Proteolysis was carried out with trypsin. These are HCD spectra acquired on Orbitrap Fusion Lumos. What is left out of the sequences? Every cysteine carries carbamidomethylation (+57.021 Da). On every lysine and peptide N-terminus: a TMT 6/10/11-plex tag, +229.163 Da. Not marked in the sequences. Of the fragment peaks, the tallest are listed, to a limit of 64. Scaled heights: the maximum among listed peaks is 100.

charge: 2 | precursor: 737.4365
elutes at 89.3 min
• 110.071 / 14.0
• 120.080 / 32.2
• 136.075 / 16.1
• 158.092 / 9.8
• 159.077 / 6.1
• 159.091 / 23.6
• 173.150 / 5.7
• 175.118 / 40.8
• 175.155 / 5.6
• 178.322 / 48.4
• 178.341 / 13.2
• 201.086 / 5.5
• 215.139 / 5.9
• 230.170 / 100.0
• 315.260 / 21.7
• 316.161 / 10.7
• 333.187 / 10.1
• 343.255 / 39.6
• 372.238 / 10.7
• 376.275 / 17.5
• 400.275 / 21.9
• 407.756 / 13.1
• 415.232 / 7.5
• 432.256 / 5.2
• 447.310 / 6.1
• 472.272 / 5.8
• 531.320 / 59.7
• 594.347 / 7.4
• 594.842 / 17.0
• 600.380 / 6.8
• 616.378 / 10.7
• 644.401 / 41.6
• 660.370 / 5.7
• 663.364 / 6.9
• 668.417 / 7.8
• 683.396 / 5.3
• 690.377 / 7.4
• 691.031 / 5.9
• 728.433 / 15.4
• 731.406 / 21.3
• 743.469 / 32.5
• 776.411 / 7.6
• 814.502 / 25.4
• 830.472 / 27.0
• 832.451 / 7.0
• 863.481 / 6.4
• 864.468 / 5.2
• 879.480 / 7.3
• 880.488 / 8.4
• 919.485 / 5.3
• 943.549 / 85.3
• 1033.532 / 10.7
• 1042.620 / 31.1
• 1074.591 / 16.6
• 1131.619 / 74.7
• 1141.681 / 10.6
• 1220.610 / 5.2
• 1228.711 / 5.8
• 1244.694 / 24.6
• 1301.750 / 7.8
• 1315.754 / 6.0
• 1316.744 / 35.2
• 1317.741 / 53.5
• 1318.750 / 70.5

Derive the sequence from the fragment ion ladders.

Charge 2+ and m/z 737.4365 put the neutral mass of the precursor at 1472.858 Da.

y series (read from the C-terminus; start 19.018, water plus a proton):
y1 175.118: +156.100 = R
y3 333.187: +158.069 = perhaps A + S, or G + T (order unknown)
y4 432.256: +99.069 = V
y6 660.370: +228.114 = perhaps D + L/I, or E + V (order unknown)
y7 731.406: +71.036 = A
y8 830.472: +99.066 = V
y10 1074.591: +244.119 = perhaps F + P, or L/I + M (order unknown)
y11 1131.619: +57.028 = G
Gap between the last y ion and the whole peptide (MH+): 342.25 = L/I with the terminal +229.16

Reading the b ions from the N-terminus, with a proton (1.007) as the start:
b1 343.255: +342.248 = L/I with the terminal +229.16
b2 400.275: +57.020 = G
b3 531.320: +131.045 = M
b4 644.401: +113.081 = L/I
b5 743.469: +99.068 = V
b6 814.502: +71.033 = A
b7 943.549: +129.047 = E
b8 1042.620: +99.071 = V
b9 1141.681: +99.061 = V
b10 1228.711: +87.030 = S
Last b ion to MH+ minus water: 227.14 = perhaps A + R, or L/I + N, or Q + V (order unknown)

Between the cleavages of b 1228.711 and y 175.118, by the precursor mass: 71.04 = A

Peptide match LGMIVAEVVSAR; calc. mass 1472.859 Da. The steps do not tell L from I, so the letters chosen there are not shown by the ladders.

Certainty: 99%
Interpreted peaks: 158.092 y1-NH3, 159.077 int SA, 175.118 y1, 201.086 int AE, 230.170 whole tag, 315.260 a1, 316.161 y3-NH3, 333.187 y3, 343.255 b1, 400.275 b2, 415.232 y4-NH3, 432.256 y4, 531.320 b3, 644.401 b4, 660.370 y6, 728.433 p-H2O²⁺, 731.406 y7, 743.469 b5, 814.502 b6, 830.472 y8, 943.549 b7, 1042.620 b8, 1074.591 y10, 1131.619 y11, 1141.681 b9, 1228.711 b10